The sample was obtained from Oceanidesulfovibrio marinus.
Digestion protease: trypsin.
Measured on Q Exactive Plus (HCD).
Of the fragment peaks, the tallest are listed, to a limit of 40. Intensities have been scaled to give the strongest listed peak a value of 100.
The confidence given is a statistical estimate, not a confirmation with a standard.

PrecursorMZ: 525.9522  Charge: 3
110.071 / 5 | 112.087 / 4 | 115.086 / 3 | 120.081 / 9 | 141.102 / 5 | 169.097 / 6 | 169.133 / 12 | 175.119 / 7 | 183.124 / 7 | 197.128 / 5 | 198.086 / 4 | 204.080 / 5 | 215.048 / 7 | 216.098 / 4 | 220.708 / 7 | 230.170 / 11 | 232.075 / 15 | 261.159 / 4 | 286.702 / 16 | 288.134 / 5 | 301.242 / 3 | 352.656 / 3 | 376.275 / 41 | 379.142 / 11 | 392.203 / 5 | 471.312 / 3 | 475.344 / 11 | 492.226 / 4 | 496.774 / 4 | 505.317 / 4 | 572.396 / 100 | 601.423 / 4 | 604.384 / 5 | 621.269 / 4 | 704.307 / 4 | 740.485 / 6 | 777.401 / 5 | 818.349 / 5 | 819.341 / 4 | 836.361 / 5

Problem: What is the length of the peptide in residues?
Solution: Its length is 12 residues.

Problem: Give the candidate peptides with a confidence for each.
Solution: AC(+57.02)FLETNPAPVK(+229.16)
Assignment confidence: high
Other contenders: nothing close

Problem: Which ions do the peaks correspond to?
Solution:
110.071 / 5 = ? | 112.087 / 4 = ? | 115.086 / 3 = ? | 120.081 / 9 = F immonium | 141.102 / 5 = internal-PA-CO | 169.097 / 6 = internal-PA | 169.133 / 12 = internal-PV-CO | 175.119 / 7 = ? | 183.124 / 7 = ? | 197.128 / 5 = internal-PV | 198.086 / 4 = internal-TN-H2O | 204.080 / 5 = a2 | 215.048 / 7 = ? | 216.098 / 4 = internal-TN | 220.708 / 7 = ? | 230.170 / 11 = intact tag | 232.075 / 15 = b2 | 261.159 / 4 = internal-FL | 286.702 / 16 = y3(2+) | 288.134 / 5 = ? | 301.242 / 3 = ? | 352.656 / 3 = ? | 376.275 / 41 = y1 | 379.142 / 11 = b3 | 392.203 / 5 = ? | 471.312 / 3 = ? | 475.344 / 11 = y2 | 492.226 / 4 = b4 | 496.774 / 4 = ? | 505.317 / 4 = ? | 572.396 / 100 = y3 | 601.423 / 4 = ? | 604.384 / 5 = ? | 621.269 / 4 = b5 | 704.307 / 4 = b6-H2O | 740.485 / 6 = y5 | 777.401 / 5 = ? | 818.349 / 5 = b7-H2O | 819.341 / 4 = b7-NH3 | 836.361 / 5 = b7

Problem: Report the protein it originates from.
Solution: 4-hydroxy-tetrahydrodipicolinate synthase (dapA, A0A6P1ZDE2), residues 243 to 254.

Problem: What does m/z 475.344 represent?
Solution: The ion observed at m/z 475.344 is y2. It represents the last 2 residues (VK), charge 1+.

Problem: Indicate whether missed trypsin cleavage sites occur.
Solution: None.

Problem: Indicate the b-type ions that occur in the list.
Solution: b2, b3, b4, b5 and b7.